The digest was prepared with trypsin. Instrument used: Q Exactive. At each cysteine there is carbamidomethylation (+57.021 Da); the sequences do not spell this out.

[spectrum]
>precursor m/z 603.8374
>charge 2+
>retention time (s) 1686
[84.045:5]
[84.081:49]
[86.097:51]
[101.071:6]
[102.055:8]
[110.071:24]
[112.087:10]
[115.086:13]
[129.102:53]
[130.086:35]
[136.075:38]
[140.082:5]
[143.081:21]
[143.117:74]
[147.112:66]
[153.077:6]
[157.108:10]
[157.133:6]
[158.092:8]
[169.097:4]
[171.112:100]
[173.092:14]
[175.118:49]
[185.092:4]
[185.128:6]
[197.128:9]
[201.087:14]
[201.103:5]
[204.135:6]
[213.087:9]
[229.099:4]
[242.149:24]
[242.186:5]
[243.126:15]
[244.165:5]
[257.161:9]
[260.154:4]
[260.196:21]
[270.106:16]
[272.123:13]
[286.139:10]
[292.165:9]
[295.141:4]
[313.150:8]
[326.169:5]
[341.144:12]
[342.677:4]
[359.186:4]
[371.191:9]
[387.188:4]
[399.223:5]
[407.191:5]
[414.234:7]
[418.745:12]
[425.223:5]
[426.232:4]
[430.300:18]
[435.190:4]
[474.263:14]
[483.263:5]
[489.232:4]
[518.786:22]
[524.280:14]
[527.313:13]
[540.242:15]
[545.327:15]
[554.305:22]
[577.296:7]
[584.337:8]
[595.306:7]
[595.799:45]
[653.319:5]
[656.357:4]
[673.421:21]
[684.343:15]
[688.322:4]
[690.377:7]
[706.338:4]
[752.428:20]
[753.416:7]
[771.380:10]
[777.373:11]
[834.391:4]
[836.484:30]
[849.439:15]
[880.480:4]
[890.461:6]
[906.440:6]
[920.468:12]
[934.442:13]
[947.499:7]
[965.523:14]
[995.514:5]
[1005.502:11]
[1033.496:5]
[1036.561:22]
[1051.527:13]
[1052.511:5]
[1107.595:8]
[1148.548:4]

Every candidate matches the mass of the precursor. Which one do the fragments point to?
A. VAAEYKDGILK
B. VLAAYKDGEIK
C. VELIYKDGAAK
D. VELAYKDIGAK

Candidate A.

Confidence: 99%
Interpreted peaks: y1 (147.112) | y2 (260.196) | y4 (430.300) | y5 (545.327) | y6 (673.421) | y7 (836.484) | y7^2 (418.745) | y8 (965.523) | y8^2 (483.263) | y9 (1036.561) | y9^2 (518.786) | y10 (1107.595) | y10^2 (554.305) | b2 (171.112) | b3 (242.149) | b4 (371.191) | b7 (777.373) | b8 (834.391) | y1-H2O (129.102) | y1-NH3 (130.086) | y2-H2O (242.186) | y5-H2O (527.313) | y8-H2O^2 (474.263) | a2 (143.117) | internal-AA-CO (115.086) | internal-AA (143.081) | internal-AE-CO (173.092) | internal-AE (201.087) | internal-AAE (272.123) | internal-DGI (286.139) | internal-YK (292.165) | internal-DGIL (399.223) | internal-YKD (407.191) | internal-KDGI (414.234) | immonium E-H2O (84.045) | immonium K-NH3 (84.081) | immonium L/I (86.097) | immonium E (102.055) | immonium Y (136.075)
Probably mixed in: RMAPVESYVR [z=2] - y1 (175.118) | b3 (359.186) | y4 (524.280) | y5 (653.319) | b6 (684.343) | b7 (771.380) | y7 (849.439) | b8 (934.442)